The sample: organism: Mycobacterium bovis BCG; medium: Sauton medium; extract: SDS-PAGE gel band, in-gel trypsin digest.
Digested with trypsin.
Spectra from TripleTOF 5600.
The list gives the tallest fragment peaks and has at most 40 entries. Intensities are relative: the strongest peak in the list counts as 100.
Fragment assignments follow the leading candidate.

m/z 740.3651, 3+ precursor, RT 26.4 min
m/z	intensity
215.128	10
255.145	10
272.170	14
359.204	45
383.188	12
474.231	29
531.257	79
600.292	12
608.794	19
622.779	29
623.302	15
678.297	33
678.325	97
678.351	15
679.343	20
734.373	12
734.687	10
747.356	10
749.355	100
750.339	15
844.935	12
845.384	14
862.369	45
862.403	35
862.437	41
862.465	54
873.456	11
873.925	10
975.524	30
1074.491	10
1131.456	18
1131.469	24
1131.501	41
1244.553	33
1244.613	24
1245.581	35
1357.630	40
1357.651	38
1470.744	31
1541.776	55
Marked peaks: 272.170 (y2 +PR), 359.204 (y3 +S), 474.231 (y4 +D), 531.257 (y5 +G), 678.325 (y6 +F), 749.355 (y7 +A), 862.437 (y8 +L), 975.524 (y9 +I), 600.292 (b5), 747.356 (b6 +F), 862.369 (b7 +D), 1131.501 (b10 +PDG), 1244.553 (b11 +L), 622.779 (b11^2), 1357.651 (b12 +I), 679.343 (b12^2), 1470.744 (b13 +L), 1541.776 (b14 +A), 844.935 (b15^2 +F), 255.145 (y2-NH3), 734.373 (parent-H2O^3), 734.687 (parent-NH3^3)
Best hit: RGEAWFDPDGLILAFGDSPR
Certainty: near certain, 99%
Lower-ranked matches: -
Mods: none | Formula: C101H147N27O30 | Calculated monoisotopic mass: 2218.0807 Da | Precursor mass error: -3.3 ppm | Intensity explained: 67% | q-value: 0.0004 | Order not fixed by the main ion series: R1-W5, P8-G10, P19-R20